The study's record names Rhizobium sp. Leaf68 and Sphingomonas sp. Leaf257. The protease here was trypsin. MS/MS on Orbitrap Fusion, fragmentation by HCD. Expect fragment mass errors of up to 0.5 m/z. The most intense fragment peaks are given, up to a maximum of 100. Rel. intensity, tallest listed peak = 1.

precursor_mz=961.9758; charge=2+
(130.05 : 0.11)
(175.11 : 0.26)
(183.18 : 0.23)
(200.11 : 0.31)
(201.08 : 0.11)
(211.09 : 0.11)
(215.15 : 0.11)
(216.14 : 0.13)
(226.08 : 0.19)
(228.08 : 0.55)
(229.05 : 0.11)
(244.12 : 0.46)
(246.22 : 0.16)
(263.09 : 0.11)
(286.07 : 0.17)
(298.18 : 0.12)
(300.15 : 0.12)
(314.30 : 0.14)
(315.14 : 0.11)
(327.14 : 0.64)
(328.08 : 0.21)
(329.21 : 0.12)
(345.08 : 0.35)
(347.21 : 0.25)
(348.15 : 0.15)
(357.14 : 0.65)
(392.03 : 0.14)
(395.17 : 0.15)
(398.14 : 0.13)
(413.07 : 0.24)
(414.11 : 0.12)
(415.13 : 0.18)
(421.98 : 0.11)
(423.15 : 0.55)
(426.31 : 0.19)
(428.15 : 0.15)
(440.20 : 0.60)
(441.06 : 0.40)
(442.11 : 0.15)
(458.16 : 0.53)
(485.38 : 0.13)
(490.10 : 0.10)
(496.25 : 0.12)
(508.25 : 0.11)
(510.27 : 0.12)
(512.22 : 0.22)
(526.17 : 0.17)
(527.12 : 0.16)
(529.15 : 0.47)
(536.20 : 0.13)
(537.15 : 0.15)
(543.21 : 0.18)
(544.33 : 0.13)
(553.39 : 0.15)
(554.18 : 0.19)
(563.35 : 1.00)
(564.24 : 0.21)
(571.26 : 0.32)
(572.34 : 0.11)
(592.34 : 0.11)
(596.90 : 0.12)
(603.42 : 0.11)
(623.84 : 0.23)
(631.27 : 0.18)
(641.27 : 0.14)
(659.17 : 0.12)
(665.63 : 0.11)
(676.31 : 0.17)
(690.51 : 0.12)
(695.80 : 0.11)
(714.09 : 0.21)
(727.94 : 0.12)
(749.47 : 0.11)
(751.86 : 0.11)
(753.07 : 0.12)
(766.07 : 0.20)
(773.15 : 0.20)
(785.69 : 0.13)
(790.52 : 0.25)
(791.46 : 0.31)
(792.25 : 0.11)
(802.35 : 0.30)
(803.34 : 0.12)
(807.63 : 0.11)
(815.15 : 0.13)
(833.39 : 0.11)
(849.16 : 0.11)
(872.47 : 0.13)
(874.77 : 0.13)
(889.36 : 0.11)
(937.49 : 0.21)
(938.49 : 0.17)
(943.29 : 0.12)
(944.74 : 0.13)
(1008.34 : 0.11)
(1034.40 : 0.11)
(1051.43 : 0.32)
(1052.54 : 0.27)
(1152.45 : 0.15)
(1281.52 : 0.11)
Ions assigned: 175.11 -> y1 | 246.22 -> y2 | 347.21 -> y3 | 563.35 -> y5 | 676.31 -> y6 | 790.52 -> y7 | 937.49 -> y8 | 1051.43 -> y9 | 1152.45 -> y10 | 1281.52 -> y11 | 641.27 -> y11^2 | 228.08 -> b2 | 357.14 -> b3 | 458.16 -> b4 | 571.26 -> b5 | 872.47 -> b8 | 211.09 -> b2-17 | 440.20 -> b4-18 | 554.18 -> b5-17 | 200.11 -> a2 | 543.21 -> a5 | 564.24 -> y5 isotope | 572.34 -> b5 isotope
Top hit: INETLAETNFNISETAR (firm)
Modified residues: none
Error: -0.6 ppm
Intensity explained: 34%